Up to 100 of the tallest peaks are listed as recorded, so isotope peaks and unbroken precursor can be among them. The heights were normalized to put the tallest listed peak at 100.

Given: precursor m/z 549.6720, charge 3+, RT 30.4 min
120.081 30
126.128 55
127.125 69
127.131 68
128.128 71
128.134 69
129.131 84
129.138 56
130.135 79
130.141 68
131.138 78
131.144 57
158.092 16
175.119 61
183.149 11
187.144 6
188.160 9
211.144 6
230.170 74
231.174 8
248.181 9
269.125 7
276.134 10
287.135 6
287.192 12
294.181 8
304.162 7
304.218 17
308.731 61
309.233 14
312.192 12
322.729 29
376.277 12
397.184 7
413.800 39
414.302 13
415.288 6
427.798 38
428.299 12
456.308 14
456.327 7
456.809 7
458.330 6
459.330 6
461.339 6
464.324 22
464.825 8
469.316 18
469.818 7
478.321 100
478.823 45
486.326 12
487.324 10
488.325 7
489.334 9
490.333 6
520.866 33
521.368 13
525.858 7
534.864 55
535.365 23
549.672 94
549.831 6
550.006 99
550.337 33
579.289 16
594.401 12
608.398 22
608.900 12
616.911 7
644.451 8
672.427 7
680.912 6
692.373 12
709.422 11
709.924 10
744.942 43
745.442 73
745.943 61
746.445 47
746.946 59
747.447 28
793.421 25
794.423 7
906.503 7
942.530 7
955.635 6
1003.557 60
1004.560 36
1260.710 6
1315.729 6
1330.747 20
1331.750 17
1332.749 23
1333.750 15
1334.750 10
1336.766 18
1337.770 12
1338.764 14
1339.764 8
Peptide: (+229.16)-GK(+229.16)PITIFQER
Estimated probability: 99%
PTMs: a TMT 6/10/11-plex tag on the N-terminus and a TMT 6/10/11-plex tag on K2
Intensity explained: 67%
Cleavages seen: 9 of 9
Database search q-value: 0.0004
Neutral mass: 1645.994 Da
Order not fixed by the main ion series: none
Explained peaks: 120.08 is imm. F, 126.13 is tag reporter, 127.13 is tag reporter, 127.13 is tag reporter, 128.13 is tag reporter, 128.13 is tag reporter, 129.13 is tag reporter, 129.14 is tag reporter, 130.14 is tag reporter, 130.14 is tag reporter, 131.14 is tag reporter, 131.14 is tag reporter, 158.09 is y1-NH3, 175.12 is y1, 183.15 is internal PI-CO, 211.14 is internal PI, 230.17 is whole tag, 231.17 is whole tag M+1, 276.13 is internal FQ, 287.14 is y2-NH3, 287.19 is b1, 294.18 is internal PIT-H2O, 304.16 is y2, 312.19 is internal PIT, 322.73 is b2 2+, 427.80 is b4 2+, 428.30 is b4 2+ M+1, 469.32 is b5-H2O 2+, 469.82 is b5-H2O 2+ M+1, 478.32 is b5 2+, 478.82 is b5 2+ M+1, 525.86 is b6-H2O 2+, 534.86 is b6 2+, 535.37 is b6 2+ M+1, 549.67 is precursor 3+, 550.01 is precursor 3+ M+1, 550.34 is precursor 3+ M+2, 579.29 is y4, 608.40 is b7 2+, 608.90 is b7 2+ M+1, 644.45 is b2, 672.43 is b8 2+, 680.91 is y9 2+, 692.37 is y5, 793.42 is y6, 794.42 is y6 M+1, 906.50 is y7, 955.64 is b5, 1003.56 is y8, 1004.56 is y8 M+1

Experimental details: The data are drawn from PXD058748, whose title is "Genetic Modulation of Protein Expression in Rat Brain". Species sampled: Rattus norvegicus. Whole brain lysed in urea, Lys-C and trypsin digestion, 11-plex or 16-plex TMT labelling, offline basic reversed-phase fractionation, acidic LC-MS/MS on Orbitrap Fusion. Conditions of this sample: material: whole brain. The peptides result from digestion with trypsin. Spectra from Orbitrap Fusion, fragmentation method HCD.